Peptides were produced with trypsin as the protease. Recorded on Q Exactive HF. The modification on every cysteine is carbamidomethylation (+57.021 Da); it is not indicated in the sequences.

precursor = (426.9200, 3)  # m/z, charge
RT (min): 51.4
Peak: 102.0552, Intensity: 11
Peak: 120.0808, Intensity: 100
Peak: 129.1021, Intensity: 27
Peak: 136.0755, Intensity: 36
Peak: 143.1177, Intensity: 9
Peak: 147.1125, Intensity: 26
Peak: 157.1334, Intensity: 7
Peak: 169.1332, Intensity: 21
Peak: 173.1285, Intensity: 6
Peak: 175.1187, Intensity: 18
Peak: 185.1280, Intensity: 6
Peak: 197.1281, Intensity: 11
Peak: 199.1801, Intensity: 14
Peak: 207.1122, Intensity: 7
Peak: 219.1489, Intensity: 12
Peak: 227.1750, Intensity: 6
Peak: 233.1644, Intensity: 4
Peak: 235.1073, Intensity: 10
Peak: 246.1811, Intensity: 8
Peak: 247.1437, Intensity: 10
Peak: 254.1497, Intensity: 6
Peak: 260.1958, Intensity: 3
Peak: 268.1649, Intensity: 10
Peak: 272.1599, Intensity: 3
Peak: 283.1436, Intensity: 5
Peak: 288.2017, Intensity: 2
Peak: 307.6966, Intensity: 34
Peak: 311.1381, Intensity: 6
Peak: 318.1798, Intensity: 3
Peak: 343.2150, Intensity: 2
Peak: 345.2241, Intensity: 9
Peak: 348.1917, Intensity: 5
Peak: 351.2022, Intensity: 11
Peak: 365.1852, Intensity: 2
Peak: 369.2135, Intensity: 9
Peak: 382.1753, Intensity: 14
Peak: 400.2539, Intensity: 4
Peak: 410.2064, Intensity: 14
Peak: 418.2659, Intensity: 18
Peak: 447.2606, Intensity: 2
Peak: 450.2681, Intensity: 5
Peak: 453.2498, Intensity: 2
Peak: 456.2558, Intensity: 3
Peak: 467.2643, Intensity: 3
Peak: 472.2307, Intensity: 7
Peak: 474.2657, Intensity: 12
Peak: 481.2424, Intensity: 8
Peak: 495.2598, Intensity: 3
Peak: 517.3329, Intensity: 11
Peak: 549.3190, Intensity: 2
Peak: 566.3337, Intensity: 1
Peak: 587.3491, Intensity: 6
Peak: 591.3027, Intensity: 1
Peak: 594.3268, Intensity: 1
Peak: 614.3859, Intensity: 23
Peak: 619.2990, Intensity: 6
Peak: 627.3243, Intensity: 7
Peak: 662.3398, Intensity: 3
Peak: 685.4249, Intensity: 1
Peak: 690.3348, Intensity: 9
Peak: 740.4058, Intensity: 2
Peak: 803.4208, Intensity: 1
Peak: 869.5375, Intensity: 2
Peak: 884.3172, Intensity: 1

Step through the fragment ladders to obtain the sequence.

The precursor sits at m/z 426.9200 with charge 3+, so the neutral mass is 1277.738 Da.

Series: y; read from: C-terminus; start: water plus a proton (19.018):
y1 147.1125: +128.0947 = K
y2 246.1811: +99.0686 = V
y4 418.2659: +172.0848 = a gap consistent with A + T
y5 517.3329: +99.0670 = V
y6 614.3859: +97.0530 = P
y7 685.4249: +71.0390 = A
y9 869.5375: +184.1126 = a gap consistent with A + L/I
From the final y ion to the whole peptide (MH+): 409.21 = a stretch of undetermined residues

b ladder (N-terminus first), start = proton (1.007):
b2 247.1437: +246.1364 = a gap consistent with F + V
b3 410.2064: +163.0627 = Y
b4 481.2424: +71.0360 = A
b5 594.3268: +113.0844 = L/I

Sequence with mass gaps: {246.1364}YALAPV{172.0848}VK. I and L are not distinguished.

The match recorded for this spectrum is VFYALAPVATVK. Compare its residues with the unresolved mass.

VF accounts for the 246.1364 gap (calc. 246.137).
AT accounts for the 172.0848 gap (calc. 172.085).
Whole peptide: calculated 1277.738 Da, measured 1277.738.

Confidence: 0.99
Peaks accounted for: 120.0808 (immonium F); 136.0755 (immonium Y); 307.6966 (y6²⁺); 129.1021 (y1-H2O); 147.1125 (y1); 614.3859 (y6); 169.1332 (int. PV-CO); 418.2659 (y4); 410.2064 (b3); 382.1753 (int. FYA); 219.1489 (a2); 517.3329 (y5); 197.1281 (int. PV); 247.1437 (b2); 268.1649 (int. APV); 235.1073 (int. YA); 369.2135 (int. PVAT); 246.1811 (y2); 481.2424 (b4); 207.1122 (int. YA-CO); 157.1334 (int. AL-CO); 254.1497 (int. VAT-H2O); 185.1280 (int. AL); 311.1381 (int. FY); 283.1436 (int. FY-CO); 348.1917 (int. YAL); 400.2539 (y4-H2O); 495.2598 (int. FYAL); 272.1599 (int. VAT); 453.2498 (a4); 869.5375 (y9); 343.2150 (y7²⁺); 685.4249 (y7); 566.3337 (a5); 594.3268 (b5)